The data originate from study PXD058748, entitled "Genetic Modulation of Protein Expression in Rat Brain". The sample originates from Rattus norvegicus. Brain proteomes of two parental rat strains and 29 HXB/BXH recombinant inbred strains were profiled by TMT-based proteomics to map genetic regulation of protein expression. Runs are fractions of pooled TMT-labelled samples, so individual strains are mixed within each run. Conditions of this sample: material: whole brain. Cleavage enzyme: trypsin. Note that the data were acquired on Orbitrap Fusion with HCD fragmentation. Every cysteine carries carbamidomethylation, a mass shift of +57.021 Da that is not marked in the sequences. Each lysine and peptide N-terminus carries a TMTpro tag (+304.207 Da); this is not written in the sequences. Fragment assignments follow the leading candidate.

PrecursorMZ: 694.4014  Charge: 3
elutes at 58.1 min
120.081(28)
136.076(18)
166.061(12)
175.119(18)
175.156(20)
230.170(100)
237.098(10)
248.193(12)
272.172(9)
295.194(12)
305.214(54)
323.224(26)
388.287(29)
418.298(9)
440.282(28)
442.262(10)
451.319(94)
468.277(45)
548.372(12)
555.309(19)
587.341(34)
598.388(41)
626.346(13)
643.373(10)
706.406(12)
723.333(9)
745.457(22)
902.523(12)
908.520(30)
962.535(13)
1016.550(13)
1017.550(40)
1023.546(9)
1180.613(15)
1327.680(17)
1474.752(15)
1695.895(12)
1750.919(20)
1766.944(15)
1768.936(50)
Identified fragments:
451.32: y1+ +K
598.39: y2+ +F
745.46: y3+ +F
908.52: y4+ +Y
1023.55: y5+ +D
468.28: b1+ +Y
555.31: b2+ +S
626.35: b3+ +A
587.34: b5++ +KD
440.28: a1+
706.41: SAKD internal
120.08: imm(F)
136.08: imm(Y)
305.21: whole tag
Candidate sequences:
#1 YSAKDYFFK 0.99
Calculated mass: 2080.1815 Da; Mass error: +0.4 ppm; Residues the ladder does not order: none